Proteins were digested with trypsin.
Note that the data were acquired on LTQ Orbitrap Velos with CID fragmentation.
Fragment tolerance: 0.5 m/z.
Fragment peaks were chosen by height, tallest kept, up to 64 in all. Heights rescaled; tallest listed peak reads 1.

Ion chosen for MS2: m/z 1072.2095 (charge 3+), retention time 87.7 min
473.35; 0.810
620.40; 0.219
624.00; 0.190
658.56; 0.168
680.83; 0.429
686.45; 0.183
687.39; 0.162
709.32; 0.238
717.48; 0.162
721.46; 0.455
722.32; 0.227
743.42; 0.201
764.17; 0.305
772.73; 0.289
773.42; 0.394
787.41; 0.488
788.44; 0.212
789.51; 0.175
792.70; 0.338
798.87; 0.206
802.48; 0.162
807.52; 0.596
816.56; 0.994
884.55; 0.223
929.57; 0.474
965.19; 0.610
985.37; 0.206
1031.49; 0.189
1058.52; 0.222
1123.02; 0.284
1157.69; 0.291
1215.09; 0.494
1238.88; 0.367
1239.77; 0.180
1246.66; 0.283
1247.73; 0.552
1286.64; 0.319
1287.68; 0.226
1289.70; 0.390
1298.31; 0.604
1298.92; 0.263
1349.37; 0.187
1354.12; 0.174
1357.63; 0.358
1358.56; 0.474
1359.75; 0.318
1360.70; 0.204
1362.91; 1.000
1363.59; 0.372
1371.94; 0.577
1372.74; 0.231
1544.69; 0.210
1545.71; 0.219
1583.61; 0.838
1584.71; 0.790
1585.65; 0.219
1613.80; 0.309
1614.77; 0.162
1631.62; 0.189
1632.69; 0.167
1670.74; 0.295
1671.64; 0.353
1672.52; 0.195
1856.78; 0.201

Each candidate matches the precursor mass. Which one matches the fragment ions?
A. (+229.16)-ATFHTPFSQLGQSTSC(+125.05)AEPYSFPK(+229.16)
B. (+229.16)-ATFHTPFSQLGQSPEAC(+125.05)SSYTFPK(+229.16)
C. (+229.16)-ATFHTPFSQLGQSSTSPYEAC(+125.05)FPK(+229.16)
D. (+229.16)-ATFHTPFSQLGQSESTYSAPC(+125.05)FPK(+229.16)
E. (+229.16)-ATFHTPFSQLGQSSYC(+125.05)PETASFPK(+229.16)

B, that is, (+229.16)-ATFHTPFSQLGQSPEAC(+125.05)SSYTFPK(+229.16).

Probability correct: 0.99
Peak labels:
m/z 473.35: y2
m/z 620.40: y3
m/z 624.00: b9^2+
m/z 680.83: b10^2+
m/z 686.45: b4
m/z 721.46: y4
m/z 722.32: y4 iso1
m/z 772.73: b12^2+
m/z 787.41: b5
m/z 788.44: b5 iso1
m/z 807.52: b13-H2O^2+
m/z 816.56: b13^2+
m/z 884.55: y5
m/z 929.57: b15^2+
m/z 965.19: b16^2+
m/z 985.37: y15^2+
m/z 1031.49: b7
m/z 1058.52: y7
m/z 1123.02: b18^2+
m/z 1246.66: b9
m/z 1247.73: b20^2+
m/z 1286.64: y8
m/z 1287.68: y8 iso1
m/z 1298.31: b21^2+
m/z 1357.63: y9
m/z 1371.94: b22^2+
m/z 1544.69: b12
m/z 1545.71: b12 iso1
m/z 1583.61: y11
m/z 1584.71: y11 iso1
m/z 1613.80: b13-H2O
m/z 1614.77: b13-H2O iso1
m/z 1670.74: y12
m/z 1671.64: y12 iso1